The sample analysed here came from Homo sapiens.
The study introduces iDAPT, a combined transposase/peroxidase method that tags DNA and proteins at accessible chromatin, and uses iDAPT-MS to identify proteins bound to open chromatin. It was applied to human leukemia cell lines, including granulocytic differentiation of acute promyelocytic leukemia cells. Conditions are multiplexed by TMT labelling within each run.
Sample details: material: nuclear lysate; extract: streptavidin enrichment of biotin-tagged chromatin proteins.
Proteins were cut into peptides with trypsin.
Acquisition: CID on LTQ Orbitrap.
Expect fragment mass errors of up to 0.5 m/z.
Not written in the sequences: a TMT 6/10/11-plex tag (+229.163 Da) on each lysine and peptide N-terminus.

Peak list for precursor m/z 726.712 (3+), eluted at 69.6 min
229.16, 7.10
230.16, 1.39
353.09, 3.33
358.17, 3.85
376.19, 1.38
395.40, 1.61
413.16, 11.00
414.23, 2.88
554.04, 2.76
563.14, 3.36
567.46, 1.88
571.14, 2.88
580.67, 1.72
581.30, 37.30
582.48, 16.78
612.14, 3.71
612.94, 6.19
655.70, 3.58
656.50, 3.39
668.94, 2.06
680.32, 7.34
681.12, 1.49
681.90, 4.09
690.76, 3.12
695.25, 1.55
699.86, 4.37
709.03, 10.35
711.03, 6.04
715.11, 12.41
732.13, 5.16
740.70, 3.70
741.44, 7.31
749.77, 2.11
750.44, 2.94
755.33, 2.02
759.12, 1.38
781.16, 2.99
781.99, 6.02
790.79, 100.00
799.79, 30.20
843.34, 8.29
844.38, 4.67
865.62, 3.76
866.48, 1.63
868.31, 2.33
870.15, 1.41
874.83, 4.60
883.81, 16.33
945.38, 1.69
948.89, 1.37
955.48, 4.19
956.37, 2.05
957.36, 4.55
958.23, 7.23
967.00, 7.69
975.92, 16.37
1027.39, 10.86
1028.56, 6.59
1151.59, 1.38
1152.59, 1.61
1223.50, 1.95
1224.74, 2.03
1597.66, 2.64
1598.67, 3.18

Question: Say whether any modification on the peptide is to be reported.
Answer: The answer is no.

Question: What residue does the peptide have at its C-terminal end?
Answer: That is leucine or isoleucine (L/I).

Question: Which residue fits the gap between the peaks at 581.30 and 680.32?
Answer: A difference of 99.02 is observed; it matches valine (V), residue mass 99.07.

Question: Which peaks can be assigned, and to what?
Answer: y_2 at 229.16; y_4 at 413.16; y_6 at 581.30; y_7 at 680.32; y_9 at 868.31; y_10 at 955.48; y_12 at 1151.59; b_1 at 358.17; b_5 at 843.34; b_7 at 1027.39; b_9 at 1223.50; b_10^2+ at 655.70; b_12^2+ at 749.77; b_13 at 1597.66; b_13^2+ at 799.79; b_15^2+ at 883.81; b_17^2+ at 975.92; b_13-H2O^2+ at 790.79; y_4 iso1 at 414.23; y_6 iso1 at 582.48; y_7 iso1 at 681.12; b_5 iso1 at 844.38; y_10 iso1 at 956.37; b_7 iso1 at 1028.56; b_13 iso1 at 1598.67

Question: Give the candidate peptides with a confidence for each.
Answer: QPSWDPSPVSSTVPAPSPL 99%

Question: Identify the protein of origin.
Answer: Reticulon-4 (RTN4, Q9NQC3), residues 105 to 123.

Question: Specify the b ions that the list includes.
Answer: b1, b5, b7, b9, b10, b12, b13, b15 and b17.

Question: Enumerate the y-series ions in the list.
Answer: y2, y4, y6, y7, y9, y10 and y12.